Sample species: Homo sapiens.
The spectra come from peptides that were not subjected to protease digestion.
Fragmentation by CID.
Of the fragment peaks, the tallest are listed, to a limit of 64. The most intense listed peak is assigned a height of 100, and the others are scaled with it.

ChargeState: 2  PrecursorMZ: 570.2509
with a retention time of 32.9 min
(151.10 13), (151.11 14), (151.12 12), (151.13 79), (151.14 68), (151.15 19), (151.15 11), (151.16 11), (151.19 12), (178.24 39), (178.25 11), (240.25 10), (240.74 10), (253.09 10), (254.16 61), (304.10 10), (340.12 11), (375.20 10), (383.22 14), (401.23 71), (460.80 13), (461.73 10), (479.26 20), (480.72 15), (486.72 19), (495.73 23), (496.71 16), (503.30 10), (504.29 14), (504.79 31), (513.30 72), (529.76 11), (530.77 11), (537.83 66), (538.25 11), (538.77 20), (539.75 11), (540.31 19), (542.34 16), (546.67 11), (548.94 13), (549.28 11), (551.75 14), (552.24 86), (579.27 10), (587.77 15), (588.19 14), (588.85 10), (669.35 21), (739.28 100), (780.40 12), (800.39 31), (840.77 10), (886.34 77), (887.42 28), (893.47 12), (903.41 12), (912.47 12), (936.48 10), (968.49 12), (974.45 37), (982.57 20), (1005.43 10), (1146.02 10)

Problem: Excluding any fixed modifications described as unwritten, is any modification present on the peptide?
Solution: Yes, it has oxidation on M10.

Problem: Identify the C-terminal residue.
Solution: Methionine, M.

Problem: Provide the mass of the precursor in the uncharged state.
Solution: It is 1138.487 Da, since (m/z − 1.00728) × 2 gives that value.

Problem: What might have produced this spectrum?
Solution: RPFPGNMSSM(ox) - 99%

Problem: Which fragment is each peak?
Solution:
* 253.09 = y2
* 254.16 = b2
* 340.12 = y3
* 383.22 = b3-H2O
* 401.23 = b3
* 538.25 = prec-CH4SO++
* 669.35 = b6
* 739.28 = y7
* 800.39 = b7
* 886.34 = y8
* 887.42 = b8
* 974.45 = b9

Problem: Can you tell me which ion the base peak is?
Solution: That peak, m/z 739.28, is y7: the last 7 residues (PGNMSSM), charge 1+.